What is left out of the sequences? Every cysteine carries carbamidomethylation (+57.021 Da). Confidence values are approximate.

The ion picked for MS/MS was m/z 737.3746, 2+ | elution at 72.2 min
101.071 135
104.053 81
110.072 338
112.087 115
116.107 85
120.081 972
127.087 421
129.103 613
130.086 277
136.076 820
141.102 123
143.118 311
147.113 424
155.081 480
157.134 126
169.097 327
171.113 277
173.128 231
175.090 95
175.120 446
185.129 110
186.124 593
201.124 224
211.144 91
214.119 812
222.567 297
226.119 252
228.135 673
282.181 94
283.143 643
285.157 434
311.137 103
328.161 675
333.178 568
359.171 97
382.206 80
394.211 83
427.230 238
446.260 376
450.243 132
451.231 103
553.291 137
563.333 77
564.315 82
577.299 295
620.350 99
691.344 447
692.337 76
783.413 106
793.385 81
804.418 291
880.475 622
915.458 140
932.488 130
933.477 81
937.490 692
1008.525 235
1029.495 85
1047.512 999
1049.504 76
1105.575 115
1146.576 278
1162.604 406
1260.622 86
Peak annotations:
immonium Q	101.071
immonium M	104.053
y1-H2O	129.103
y1-NH3	130.086
y1	147.113
a2	186.124
b2	214.119
b3-NH3	311.137
b3	328.161
y3	333.178
b4	427.230
y4	446.260
y5	577.299
y6	691.344
y7	804.418
y8-NH3	915.458
y8	932.488
y9-H2O	1029.495
y9	1047.512
y10	1146.576
y11	1260.622
Candidate: (carb)-GLNVDQLNMLGEK - firm, 99%
Modifications: carbamylation on the N-terminus
Elemental formula: C61H104N18O22S
Calculated mass: 1472.7293 Da
Precursor mass error: +3.6 ppm
Intensity explained: 40%
Protein: Signal transducer and activator of transcription 1-alpha/beta (STAT1, P42224)
Taxon: Homo sapiens
Measured neutral mass: 1472.735 Da

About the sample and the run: The sample is from Homo sapiens. Proteins were digested with trypsin. Fragmentation mode: HCD.